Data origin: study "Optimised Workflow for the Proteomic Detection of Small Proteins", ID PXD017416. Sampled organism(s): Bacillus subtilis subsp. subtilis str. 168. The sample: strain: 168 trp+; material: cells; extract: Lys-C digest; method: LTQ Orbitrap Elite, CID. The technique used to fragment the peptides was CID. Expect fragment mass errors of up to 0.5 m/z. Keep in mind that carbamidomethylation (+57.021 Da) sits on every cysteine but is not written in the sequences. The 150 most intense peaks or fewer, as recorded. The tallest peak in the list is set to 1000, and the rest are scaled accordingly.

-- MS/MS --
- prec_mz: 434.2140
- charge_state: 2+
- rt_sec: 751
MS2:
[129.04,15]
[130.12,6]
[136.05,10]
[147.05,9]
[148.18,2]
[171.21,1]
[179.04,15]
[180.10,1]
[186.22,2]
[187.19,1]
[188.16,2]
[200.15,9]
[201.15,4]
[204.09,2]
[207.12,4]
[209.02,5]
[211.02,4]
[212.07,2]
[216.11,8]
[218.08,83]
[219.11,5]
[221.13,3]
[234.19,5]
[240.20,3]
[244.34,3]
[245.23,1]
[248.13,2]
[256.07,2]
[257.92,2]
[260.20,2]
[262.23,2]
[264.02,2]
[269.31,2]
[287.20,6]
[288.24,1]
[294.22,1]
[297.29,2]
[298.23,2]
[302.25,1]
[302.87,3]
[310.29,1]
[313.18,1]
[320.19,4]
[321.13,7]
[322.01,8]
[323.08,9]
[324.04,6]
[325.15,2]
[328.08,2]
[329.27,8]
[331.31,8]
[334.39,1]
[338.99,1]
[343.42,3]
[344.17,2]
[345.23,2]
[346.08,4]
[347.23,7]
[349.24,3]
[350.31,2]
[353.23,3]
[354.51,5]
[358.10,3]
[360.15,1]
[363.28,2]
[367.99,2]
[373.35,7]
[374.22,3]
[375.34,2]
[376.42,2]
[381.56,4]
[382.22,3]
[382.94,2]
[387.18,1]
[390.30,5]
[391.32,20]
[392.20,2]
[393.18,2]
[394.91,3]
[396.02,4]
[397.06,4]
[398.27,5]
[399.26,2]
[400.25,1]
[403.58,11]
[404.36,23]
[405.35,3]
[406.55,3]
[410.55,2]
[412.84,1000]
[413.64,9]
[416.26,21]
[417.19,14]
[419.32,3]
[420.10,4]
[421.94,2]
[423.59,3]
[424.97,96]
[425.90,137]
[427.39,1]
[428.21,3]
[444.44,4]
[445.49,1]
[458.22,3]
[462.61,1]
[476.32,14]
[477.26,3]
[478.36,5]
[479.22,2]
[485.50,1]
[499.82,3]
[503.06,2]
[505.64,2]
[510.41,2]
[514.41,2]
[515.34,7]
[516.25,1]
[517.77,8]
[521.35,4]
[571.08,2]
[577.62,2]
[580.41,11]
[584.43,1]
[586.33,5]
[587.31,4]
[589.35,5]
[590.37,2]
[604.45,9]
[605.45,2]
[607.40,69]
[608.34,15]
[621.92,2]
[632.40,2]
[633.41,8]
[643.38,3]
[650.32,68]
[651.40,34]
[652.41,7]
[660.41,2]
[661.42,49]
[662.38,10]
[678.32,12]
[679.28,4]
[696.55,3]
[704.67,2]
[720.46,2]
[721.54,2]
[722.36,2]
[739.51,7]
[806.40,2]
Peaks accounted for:
- parent-H2O++, 424.97
- y2, 218.08
- b5, 650.32
- y6, 661.42
- b5 13C, 651.40
- y6 13C, 662.38
Candidates:
* (carb)-YGKEEAK [35%]